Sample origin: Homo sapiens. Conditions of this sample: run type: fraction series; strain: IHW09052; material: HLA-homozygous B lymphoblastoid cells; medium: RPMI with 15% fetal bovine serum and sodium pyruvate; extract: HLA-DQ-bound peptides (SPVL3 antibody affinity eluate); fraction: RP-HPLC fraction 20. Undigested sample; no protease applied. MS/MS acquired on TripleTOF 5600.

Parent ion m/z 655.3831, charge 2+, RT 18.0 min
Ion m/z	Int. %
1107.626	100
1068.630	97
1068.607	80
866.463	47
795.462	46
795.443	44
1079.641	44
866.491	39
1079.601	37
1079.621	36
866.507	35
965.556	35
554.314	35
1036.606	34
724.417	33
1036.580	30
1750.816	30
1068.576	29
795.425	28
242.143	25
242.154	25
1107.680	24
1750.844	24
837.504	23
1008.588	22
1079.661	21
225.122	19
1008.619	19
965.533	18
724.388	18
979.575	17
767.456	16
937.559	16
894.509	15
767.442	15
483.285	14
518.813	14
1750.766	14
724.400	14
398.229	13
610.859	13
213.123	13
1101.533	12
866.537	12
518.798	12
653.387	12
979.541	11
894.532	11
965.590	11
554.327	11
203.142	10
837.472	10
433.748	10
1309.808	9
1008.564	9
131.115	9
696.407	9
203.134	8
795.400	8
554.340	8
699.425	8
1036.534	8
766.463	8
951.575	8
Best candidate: LQPLRSAAGAAALA
Conf.: 0.99
Monoisotopic mass: 1308.7514 Da; Error: +0.2 ppm; Share of listed intensity explained: 31%; Bond coverage: 8 of 13; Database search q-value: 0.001
Peak labels:
* 203.142 = y2
* 225.122 = b2-17
* 242.154 = b2
* 483.285 = b10(2+)
* 518.798 = b11(2+)
* 554.314 = b12(2+)
* 610.859 = b13(2+)
* 766.463 = b7
* 837.504 = b8
* 894.509 = b9
* 937.559 = a10
* 965.556 = b10
* 1008.588 = a11
* 1036.580 = b11
* 1068.607 = y12
* 1107.626 = b12